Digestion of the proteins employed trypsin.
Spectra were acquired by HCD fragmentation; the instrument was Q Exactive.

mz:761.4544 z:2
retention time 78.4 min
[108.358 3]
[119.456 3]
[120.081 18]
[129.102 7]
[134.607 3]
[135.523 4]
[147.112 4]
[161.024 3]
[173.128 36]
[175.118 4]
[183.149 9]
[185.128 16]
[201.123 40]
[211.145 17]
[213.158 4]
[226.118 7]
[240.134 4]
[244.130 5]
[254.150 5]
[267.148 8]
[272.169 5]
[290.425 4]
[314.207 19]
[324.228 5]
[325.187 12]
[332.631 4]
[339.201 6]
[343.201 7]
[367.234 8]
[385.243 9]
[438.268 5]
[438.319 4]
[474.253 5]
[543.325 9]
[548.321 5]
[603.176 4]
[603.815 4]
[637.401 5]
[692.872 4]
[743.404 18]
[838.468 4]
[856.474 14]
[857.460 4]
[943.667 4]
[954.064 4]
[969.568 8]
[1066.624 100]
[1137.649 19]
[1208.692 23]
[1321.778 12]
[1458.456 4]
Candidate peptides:
* TVIAAPLIAELSAPR | 99%
Modifications: none | Calculated monoisotopic mass: 1520.8926 Da | Mass error: +1.1 ppm | Bonds covered: 10 of 14 | Neutral mass: 1520.894 Da | Residues whose order the peaks leave open: T1-V2, A9-E10, L11-A13
Marked peaks: [(1066.624, "y10"), (201.123, "b2"), (173.128, "a2"), (1208.692, "y12"), (1137.649, "y11"), (314.207, "b3"), (743.404, "y7"), (211.145, "internal PL"), (185.128, "internal IA"), (856.474, "y8"), (1321.778, "y13"), (543.325, "y5"), (183.149, "internal PL-CO"), (385.243, "b4"), (969.568, "y9"), (367.234, "b4-H2O"), (324.228, "internal PLI"), (272.169, "y2"), (438.268, "b5-H2O"), (240.134, "internal AAP"), (838.468, "y8-H2O"), (213.158, "internal VI"), (175.118, "y1")]